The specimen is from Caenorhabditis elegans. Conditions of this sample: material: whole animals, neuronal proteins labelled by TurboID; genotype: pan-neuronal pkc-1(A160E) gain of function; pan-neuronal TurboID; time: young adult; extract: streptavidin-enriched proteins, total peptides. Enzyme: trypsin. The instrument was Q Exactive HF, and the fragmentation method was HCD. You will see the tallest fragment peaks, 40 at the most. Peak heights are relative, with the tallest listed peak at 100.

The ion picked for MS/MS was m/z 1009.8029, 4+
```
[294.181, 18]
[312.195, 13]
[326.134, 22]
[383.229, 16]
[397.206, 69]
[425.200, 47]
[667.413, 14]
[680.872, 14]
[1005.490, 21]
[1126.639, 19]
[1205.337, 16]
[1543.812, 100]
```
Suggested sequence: (pyro)-QVDVPTLAGMVGVLANHVPTIGVLKPGVVSVTTNEGTVQR (60%); anything else (40%)
What each peak is:
mz,ion
326.134,b3
383.229,int PTLA
397.206,a4
425.200,b4
1005.490,y9
1126.639,y22^2+
1543.812,y15